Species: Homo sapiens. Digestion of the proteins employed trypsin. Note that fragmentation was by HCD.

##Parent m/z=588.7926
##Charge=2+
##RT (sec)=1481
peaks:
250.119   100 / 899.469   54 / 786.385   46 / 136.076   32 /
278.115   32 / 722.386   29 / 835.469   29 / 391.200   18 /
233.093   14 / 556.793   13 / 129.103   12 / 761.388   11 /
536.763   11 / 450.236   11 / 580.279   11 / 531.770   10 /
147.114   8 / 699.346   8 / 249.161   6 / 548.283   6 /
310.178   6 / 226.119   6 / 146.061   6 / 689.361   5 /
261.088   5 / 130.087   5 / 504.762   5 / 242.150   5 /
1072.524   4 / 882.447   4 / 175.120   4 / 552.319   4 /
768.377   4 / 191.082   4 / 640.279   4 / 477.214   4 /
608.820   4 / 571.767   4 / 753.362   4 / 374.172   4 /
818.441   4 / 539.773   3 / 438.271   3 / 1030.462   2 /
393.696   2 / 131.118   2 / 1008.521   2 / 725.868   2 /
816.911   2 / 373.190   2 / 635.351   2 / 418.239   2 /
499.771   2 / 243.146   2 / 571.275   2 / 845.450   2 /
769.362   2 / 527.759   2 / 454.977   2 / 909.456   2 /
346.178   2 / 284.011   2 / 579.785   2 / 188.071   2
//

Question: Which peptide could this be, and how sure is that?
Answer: NYLSM[+15.9949]NKYK
Conf.: 99%

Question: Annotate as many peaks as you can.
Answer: y1-H2O at 129.103, y1-NH3 at 130.087, immonium Y at 136.076, y1 at 147.114, NK internal at 243.146, a2 at 250.119, b2-NH3 at 261.088, b2 at 278.115, y2 at 310.178, b3-H2O at 373.190, b3-NH3 at 374.172, b3 at 391.200, y6 2+ at 393.696, y7-CH4SO 2+ at 418.239, y3 at 438.271, y7 2+ at 450.236, SM[+15.9949]NK internal at 477.214, y8-CH4SO 2+ at 499.771, y8 2+ at 531.770, y4 at 552.319, p-CH4SO 2+ at 556.793, p-H2O 2+ at 579.785, p-NH3 2+ at 580.279, y5-CH4SO at 635.351, y5 at 699.346, y6-CH4SO at 722.386, y6-H2O at 768.377, y6-NH3 at 769.362, y6 at 786.385, y7-CH4SO at 835.469, y7-NH3 at 882.447, y7 at 899.469, b8 at 1030.462